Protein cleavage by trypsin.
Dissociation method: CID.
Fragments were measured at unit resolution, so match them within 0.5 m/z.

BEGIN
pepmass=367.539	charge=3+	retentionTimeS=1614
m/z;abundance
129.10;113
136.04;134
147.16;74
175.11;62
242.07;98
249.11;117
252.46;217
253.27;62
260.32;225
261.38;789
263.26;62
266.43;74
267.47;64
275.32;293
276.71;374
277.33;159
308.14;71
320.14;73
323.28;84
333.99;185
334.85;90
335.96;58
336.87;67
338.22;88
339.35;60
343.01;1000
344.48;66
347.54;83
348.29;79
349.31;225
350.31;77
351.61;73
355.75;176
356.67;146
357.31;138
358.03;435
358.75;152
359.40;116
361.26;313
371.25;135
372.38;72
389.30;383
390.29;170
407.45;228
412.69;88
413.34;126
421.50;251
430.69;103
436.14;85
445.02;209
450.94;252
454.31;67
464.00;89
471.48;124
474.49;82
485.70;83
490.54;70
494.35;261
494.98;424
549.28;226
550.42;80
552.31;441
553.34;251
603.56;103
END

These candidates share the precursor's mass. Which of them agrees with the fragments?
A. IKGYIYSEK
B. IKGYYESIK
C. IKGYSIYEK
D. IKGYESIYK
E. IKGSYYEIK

Answer E: IKGSYYEIK. Match counts for b and y ions: 7 for A, 8 for B, 10 for C, 6 for D and 13 for E.

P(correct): 99%
Annotated peaks: 129.10 [y1-H2O]; 136.04 [Imm-Y]; 147.16 [y1]; 242.07 [b2 or y2-H2O]; 260.32 [y2]; 275.32 [b5²⁺]; 276.71 [y4²⁺]; 358.03 [y5²⁺]; 371.25 [y3-H2O]; 389.30 [y3]; 421.50 [b7²⁺ or y7-H2O²⁺]; 494.35 [y8²⁺]; 549.28 [b5]; 550.42 [b5 iso1]; 552.31 [y4]